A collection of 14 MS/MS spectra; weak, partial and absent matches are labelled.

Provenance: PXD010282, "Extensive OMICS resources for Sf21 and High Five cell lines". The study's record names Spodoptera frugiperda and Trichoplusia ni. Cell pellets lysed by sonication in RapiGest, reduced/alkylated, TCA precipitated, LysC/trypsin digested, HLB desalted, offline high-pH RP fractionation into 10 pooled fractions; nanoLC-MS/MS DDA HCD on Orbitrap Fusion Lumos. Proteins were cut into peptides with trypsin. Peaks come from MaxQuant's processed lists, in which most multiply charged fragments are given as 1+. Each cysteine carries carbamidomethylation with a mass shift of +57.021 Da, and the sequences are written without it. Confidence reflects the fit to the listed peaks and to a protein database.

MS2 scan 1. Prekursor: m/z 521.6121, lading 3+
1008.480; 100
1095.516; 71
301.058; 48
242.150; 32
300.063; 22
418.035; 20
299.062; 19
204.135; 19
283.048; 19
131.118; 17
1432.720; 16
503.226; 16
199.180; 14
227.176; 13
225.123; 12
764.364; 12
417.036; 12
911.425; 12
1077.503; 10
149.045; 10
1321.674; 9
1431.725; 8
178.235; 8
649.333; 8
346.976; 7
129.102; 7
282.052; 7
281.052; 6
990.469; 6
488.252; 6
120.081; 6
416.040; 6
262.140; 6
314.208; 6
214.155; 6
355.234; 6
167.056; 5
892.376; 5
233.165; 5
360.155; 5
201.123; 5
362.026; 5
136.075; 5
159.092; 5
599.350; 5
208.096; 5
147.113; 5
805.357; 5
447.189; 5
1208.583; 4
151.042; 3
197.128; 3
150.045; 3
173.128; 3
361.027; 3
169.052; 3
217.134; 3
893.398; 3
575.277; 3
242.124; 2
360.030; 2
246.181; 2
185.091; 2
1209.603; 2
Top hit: LQLLSPFDKW[Oxidation]DGK
Confidence in the match: 0.75
Assigned peaks: 120.081 [immonium F], 129.102 [y1-H2O], 147.113 [y1], 159.092 [immonium W], 173.128 [int LS-CO], 185.091 [int SP], 199.180 [int LL-CO], 201.123 [int LS], 204.135 [y2], 214.155 [a2], 225.123 [b2-NH3], 227.176 [int LL], 242.150 [b2], 314.208 [int LLS], 355.234 [b3], 360.155 [int PFD], 447.189 [int SPFD], 488.252 [int PFDK], 503.226 [y4-H2O], 649.333 [y5], 764.364 [y6], 805.357 [int PFDKW[Oxidation]D], 911.425 [y7], 990.469 [y8-H2O], 1008.480 [y8], 1077.503 [y9-H2O], 1095.516 [y9], 1208.583 [y10], 1321.674 [y11], 1431.725 [y12-H2O], 1432.720 [y12-NH3]

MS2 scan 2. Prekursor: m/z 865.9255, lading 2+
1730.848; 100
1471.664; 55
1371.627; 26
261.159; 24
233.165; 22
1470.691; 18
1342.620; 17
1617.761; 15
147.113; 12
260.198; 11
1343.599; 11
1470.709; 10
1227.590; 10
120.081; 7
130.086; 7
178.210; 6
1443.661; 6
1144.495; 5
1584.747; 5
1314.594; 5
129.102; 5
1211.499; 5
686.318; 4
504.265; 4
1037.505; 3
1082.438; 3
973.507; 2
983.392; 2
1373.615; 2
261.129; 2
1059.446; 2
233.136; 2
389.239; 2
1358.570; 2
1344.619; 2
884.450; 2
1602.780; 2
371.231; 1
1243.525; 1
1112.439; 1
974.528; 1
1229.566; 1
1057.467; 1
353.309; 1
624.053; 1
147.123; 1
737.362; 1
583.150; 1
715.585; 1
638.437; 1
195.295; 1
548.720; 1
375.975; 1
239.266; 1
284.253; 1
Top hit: IFVGGLSSEISDDEIK + a sodium ion in place of a proton (+21.982 Da) (site open)
Confidence in the match: 0.90
Assigned peaks: 120.081 [immonium F], 129.102 [y1-H2O], 130.086 [y1-NH3], 147.113 [y1], 233.165 [a2], 260.198 [y2], 261.159 [b2], 371.231 [y3-H2O], 389.239 [y3], 504.265 [y4], 686.318 [y13++], 1057.467 [y9], 1144.495 [y10], 1227.590 [b12], 1314.594 [y12], 1342.620 [b13], 1371.627 [y13], 1443.661 [a14], 1470.691 [y14], 1471.664 [b14], 1584.747 [b15], 1617.761 [y15], 1730.848 [parent]

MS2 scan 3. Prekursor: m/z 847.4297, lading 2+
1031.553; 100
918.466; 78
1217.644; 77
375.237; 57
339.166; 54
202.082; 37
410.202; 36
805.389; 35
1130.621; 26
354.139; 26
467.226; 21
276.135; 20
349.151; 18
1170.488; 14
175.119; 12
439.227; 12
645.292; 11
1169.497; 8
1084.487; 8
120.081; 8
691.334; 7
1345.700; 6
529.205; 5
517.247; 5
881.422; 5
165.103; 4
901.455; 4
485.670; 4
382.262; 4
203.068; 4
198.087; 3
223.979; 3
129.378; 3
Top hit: SNFQSVIINSNN[Deamidated]SLR
Confidence in the match: 0.95
Assigned peaks: 120.081 [immonium F], 175.119 [y1], 202.082 [b2], 203.068 [int N[Deamidated]S], 276.135 [int FQ], 349.151 [b3], 375.237 [y3], 645.292 [b6-H2O], 691.334 [y6], 805.389 [y7], 918.466 [y8], 1031.553 [y9], 1130.621 [y10], 1217.644 [y11], 1345.700 [y12]

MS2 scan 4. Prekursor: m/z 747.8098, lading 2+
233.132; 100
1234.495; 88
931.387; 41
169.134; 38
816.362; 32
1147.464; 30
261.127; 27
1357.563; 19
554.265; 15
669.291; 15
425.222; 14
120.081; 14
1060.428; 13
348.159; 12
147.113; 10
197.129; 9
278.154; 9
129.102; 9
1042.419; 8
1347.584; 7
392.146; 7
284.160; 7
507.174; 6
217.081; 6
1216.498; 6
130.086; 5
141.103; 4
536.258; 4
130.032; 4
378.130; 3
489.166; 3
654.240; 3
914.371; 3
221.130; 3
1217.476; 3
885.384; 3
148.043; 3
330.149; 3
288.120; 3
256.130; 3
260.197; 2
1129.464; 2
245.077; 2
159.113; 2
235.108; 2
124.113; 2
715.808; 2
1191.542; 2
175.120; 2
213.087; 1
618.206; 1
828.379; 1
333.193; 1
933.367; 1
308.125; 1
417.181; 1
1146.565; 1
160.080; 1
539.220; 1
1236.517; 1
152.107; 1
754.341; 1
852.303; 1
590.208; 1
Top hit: M[Oxidation]ISSEN[Deamidated]FDEFMK
Confidence in the match: 0.99
Assigned peaks: 120.081 [immonium F], 129.102 [y1-H2O], 130.086 [y1-NH3], 147.113 [y1], 197.129 [b2-CH4SO], 217.081 [int SE], 233.132 [a2], 245.077 [int EN[Deamidated]], 261.127 [b2], 278.154 [y2], 284.160 [b3-CH4SO], 330.149 [b3-H2O], 348.159 [b3], 378.130 [int N[Deamidated]FD], 392.146 [int EN[Deamidated]F], 417.181 [b4-H2O], 425.222 [y3], 507.174 [int EN[Deamidated]FD], 536.258 [y4-H2O], 554.265 [y4], 669.291 [y5], 715.808 [parent-CH4SO++], 816.362 [y6], 931.387 [y7], 1042.419 [y8-H2O], 1060.428 [y8], 1147.464 [y9], 1217.476 [b10], 1234.495 [y10], 1347.584 [y11]

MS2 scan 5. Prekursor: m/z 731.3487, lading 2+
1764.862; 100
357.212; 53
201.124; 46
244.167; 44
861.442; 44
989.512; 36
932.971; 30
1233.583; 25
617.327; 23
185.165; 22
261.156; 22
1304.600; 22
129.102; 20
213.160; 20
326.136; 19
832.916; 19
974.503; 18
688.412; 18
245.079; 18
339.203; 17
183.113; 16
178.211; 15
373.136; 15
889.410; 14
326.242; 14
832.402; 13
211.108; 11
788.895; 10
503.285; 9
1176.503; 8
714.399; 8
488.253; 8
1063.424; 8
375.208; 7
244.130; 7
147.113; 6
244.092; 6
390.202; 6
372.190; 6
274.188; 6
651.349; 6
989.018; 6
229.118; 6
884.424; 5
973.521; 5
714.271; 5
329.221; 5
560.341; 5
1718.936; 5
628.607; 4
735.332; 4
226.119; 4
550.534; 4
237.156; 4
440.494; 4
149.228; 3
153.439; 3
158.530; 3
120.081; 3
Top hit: EVDEQMLNIQ[Deamidated]NK
Confidence in the match: 0.90
Alternative assignments: EVDEQMLNIQN[Deamidated]K, 0.05
The doubt is over which residue is modified.
Assigned peaks (top candidate): 129.102 [y1-H2O], 147.113 [y1], 201.124 [a2], 211.108 [b2-H2O], 229.118 [b2], 244.130 [y2-NH3], 261.156 [y2], 326.136 [b3-H2O], 372.190 [y3-H2O], 373.136 [int DEQ], 390.202 [y3], 503.285 [y4], 617.327 [y5], 989.512 [y8], 1233.583 [y10]

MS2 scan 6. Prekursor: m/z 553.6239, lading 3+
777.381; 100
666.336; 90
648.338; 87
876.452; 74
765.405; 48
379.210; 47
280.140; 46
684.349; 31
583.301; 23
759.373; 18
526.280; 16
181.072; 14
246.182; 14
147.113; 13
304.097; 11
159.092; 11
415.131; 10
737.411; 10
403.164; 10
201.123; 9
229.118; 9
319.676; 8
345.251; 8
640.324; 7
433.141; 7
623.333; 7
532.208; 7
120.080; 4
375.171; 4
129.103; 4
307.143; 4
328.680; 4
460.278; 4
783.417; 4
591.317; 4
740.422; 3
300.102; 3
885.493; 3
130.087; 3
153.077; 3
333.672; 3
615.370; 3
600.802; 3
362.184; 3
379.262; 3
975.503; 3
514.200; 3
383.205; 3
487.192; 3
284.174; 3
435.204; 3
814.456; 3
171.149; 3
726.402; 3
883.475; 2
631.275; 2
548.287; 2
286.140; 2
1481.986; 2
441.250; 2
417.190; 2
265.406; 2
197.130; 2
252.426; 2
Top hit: [Carbamyl]-HVVFGTVVEGMDVVK
Confidence in the match: 0.90
Assigned peaks: 120.080 [immonium F], 129.103 [y1-H2O], 130.087 [y1-NH3], 147.113 [y1], 153.077 [a1], 181.072 [b1], 201.123 [int TV], 229.118 [int VE], 246.182 [y2], 280.140 [b2], 286.140 [int VEG], 304.097 [int GMD], 333.672 [b6-H2O++], 345.251 [y3], 379.210 [b3], 383.205 [b7-H2O++], 403.164 [int GMDV], 433.141 [int EGMD], 460.278 [y4], 526.280 [b4], 583.301 [b5], 591.317 [y5], 648.338 [y6], 666.336 [b6-H2O], 684.349 [b6], 759.373 [y7-H2O], 765.405 [b7-H2O], 777.381 [y7], 783.417 [b7], 876.452 [y8]

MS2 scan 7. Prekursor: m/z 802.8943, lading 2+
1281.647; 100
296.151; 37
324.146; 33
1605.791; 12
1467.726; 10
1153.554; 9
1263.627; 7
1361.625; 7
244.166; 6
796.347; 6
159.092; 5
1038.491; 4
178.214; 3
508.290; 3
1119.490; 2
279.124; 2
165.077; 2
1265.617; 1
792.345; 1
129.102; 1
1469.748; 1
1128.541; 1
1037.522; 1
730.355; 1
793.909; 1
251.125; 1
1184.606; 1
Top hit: HWPFEVVSDGGKPK with a sodium ion in place of a proton (+21.982 Da); the site is not settled
Confidence in the match: 0.40
Assigned peaks: 129.102 [y1-H2O], 159.092 [immonium W], 244.166 [y2], 296.151 [a2], 324.146 [b2], 1037.522 [y10], 1119.490 [b9], 1263.627 [y12-H2O], 1281.647 [y12], 1361.625 [b12], 1467.726 [y13]

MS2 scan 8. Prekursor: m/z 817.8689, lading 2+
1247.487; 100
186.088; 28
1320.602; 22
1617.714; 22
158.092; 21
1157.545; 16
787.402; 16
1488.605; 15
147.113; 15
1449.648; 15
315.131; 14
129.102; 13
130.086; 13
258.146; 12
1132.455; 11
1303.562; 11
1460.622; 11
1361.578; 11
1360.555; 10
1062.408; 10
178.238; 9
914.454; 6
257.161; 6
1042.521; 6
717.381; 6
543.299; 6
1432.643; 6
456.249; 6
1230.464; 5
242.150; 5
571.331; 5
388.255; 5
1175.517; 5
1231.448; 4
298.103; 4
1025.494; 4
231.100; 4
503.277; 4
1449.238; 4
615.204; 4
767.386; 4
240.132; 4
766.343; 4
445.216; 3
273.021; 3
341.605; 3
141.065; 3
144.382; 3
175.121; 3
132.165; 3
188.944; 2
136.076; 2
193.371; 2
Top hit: NAEYDQFLEDLQK with a sodium ion in place of a proton (+21.982 Da) (unlocalised)
Confidence in the match: 0.90
Assigned peaks: 129.102 [y1-H2O], 130.086 [y1-NH3], 136.076 [immonium Y], 147.113 [y1], 158.092 [a2], 186.088 [b2], 242.150 [int LQ], 257.161 [y2-H2O], 258.146 [y2-NH3], 298.103 [b3-NH3], 315.131 [b3], 388.255 [y3], 503.277 [y4], 767.386 [y6], 914.454 [y7], 1025.494 [y8-NH3], 1042.521 [y8], 1132.455 [b9], 1157.545 [y9], 1230.464 [b10-NH3], 1247.487 [b10], 1303.562 [y10-NH3], 1320.602 [y10], 1360.555 [b11], 1432.643 [y11-NH3], 1449.648 [y11], 1460.622 [a12], 1488.605 [b12]

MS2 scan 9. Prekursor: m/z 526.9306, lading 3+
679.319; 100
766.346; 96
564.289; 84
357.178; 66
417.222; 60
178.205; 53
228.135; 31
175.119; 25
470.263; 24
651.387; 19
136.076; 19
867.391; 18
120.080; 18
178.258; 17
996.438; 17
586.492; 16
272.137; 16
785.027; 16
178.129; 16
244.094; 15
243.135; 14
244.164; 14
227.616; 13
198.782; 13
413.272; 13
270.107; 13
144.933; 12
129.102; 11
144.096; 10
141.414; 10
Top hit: LNELLETSN[Deamidated]FQNR
Confidence in the match: 0.99
Assigned peaks: 120.080 [immonium F], 175.119 [y1], 228.135 [b2], 243.135 [int EL], 244.094 [int NE], 272.137 [y2-NH3], 357.178 [b3], 417.222 [y3], 470.263 [b4], 564.289 [y4], 679.319 [y5], 766.346 [y6], 867.391 [y7], 996.438 [y8]

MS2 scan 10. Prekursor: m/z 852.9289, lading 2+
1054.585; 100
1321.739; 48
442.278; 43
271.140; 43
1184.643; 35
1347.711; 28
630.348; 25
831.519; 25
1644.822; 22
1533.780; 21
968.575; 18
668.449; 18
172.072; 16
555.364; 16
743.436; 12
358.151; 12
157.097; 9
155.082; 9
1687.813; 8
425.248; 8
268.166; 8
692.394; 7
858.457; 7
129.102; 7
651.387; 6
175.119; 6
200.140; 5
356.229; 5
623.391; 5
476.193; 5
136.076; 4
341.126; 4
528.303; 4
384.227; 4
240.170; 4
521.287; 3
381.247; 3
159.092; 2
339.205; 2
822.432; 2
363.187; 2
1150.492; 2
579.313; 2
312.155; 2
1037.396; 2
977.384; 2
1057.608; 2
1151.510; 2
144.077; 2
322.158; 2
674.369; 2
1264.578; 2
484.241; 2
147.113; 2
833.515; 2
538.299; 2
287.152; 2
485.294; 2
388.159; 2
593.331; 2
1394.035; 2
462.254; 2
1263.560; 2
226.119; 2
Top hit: [Carbamyl]-QWYESHYLLPLGR
Confidence in the match: 0.90
Assigned peaks: 136.076 [immonium Y], 144.077 [a1], 159.092 [immonium W], 172.072 [b1], 175.119 [y1], 268.166 [int PLG], 341.126 [b2-NH3], 358.151 [b2], 381.247 [int LPLG], 388.159 [int SHY], 425.248 [y4-NH3], 442.278 [y4], 528.303 [y9++], 555.364 [y5], 668.449 [y6], 674.369 [y11++], 831.519 [y7], 968.575 [y8], 1037.396 [b7], 1150.492 [b8], 1184.643 [y10], 1263.560 [b9], 1347.711 [y11], 1533.780 [y12]

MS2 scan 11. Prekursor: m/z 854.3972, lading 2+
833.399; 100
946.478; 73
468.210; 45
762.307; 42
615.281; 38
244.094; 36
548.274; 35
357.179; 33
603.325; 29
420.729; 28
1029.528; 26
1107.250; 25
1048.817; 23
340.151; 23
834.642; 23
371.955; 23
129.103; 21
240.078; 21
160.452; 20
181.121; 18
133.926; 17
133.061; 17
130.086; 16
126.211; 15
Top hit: [Glu->pyro-Glu]-EIDQFM[Oxidation]LGLDGTENK
Confidence in the match: 0.40
Assigned peaks: 129.103 [y1-H2O], 130.086 [y1-NH3], 244.094 [int DQ], 340.151 [b3], 357.179 [int IDQ], 468.210 [b4], 548.274 [y5], 615.281 [b5], 762.307 [b6], 833.399 [y8], 946.478 [y9], 1029.528 [y10-CH4SO]

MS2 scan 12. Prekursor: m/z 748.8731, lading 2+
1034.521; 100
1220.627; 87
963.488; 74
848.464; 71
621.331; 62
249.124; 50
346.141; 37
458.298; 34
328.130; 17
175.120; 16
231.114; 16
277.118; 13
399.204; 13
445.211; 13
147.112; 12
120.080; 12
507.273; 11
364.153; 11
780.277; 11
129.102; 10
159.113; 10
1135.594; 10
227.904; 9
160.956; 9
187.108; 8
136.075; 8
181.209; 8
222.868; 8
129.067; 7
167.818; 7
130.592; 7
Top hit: EFSVADVQP[Oxidation]YAVR
Confidence in the match: 0.70
Assigned peaks: 120.080 [immonium F], 136.075 [immonium Y], 159.113 [int SV-CO], 175.120 [y1], 187.108 [int SV], 249.124 [a2], 277.118 [b2], 346.141 [b3-H2O], 364.153 [b3], 445.211 [b4-H2O], 621.331 [y5], 848.464 [y7], 963.488 [y8], 1034.521 [y9], 1220.627 [y11]

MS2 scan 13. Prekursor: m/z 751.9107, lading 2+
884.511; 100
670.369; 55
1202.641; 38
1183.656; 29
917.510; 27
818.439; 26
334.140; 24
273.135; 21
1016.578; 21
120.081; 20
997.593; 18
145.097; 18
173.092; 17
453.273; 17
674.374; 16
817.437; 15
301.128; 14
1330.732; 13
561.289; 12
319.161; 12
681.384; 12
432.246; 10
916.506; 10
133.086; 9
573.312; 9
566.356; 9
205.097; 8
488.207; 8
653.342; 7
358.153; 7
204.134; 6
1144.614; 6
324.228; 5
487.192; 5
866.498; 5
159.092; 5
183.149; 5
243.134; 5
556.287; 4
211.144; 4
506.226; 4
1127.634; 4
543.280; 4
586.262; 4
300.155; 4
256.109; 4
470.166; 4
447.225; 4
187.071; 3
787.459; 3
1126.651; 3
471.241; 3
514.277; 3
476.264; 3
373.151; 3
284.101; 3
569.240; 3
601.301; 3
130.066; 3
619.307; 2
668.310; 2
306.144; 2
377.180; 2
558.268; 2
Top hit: TAFGQ[Deamidated]LPILEIDGK
Confidence in the match: 0.99
Assigned peaks: 120.081 [immonium F], 145.097 [a2], 173.092 [b2], 183.149 [int LP-CO], 187.071 [int GQ[Deamidated]], 204.134 [y2], 205.097 [int FG], 211.144 [int LP], 243.134 [int Q[Deamidated]L], 300.155 [int GQ[Deamidated]L], 319.161 [y3], 324.228 [int LPI], 334.140 [int FGQ[Deamidated]], 377.180 [b4], 432.246 [y4], 447.225 [int FGQ[Deamidated]L], 453.273 [int Q[Deamidated]LPI], 506.226 [b5], 543.280 [y5-H2O], 561.289 [y5], 566.356 [int PILEI], 601.301 [b6-H2O], 619.307 [b6], 674.374 [y6], 681.384 [int PILEID], 787.459 [y7], 866.498 [y8-H2O], 884.511 [y8], 997.593 [y9], 1183.656 [y11], 1330.732 [y12]

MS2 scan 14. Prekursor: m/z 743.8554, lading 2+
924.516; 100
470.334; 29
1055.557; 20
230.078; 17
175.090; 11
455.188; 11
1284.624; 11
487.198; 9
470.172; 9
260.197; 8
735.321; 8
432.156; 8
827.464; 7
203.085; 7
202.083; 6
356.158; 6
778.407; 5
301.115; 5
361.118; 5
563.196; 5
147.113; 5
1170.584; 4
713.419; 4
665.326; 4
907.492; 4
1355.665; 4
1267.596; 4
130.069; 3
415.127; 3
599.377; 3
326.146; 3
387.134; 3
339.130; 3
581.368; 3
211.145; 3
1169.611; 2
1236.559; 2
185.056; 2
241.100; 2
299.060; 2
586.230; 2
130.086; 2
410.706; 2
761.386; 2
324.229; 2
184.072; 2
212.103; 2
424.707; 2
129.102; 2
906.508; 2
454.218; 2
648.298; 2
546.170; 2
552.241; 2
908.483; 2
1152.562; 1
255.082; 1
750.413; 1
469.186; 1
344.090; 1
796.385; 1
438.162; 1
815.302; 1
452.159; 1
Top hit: MANN[Deamidated]MPNNEPILK
Confidence in the match: 0.75
Alternative assignments: MAN[Deamidated]NMPNNEPILK, 0.25
The doubt is over which residue is modified.
Assigned peaks (top candidate): 129.102 [y1-H2O], 130.086 [y1-NH3], 147.113 [y1], 175.090 [a2], 202.083 [int NN[Deamidated]-CO], 203.085 [b2], 211.145 [int PI], 212.103 [int PN], 230.078 [int NN[Deamidated]], 260.197 [y2], 301.115 [int ANN[Deamidated]], 324.229 [int PIL], 326.146 [int PNN], 361.118 [int NN[Deamidated]M], 415.127 [b4-NH3], 432.156 [b4], 455.188 [int PNNE], 470.334 [y4], 546.170 [b5-NH3], 552.241 [int PNNEP], 563.196 [b5], 581.368 [y5-H2O], 599.377 [y5], 665.326 [int PNNEPI], 713.419 [y6], 827.464 [y7], 906.508 [y8-H2O], 907.492 [y8-NH3], 924.516 [y8], 1055.557 [y9], 1170.584 [y10], 1267.596 [y11-NH3], 1284.624 [y11], 1355.665 [y12]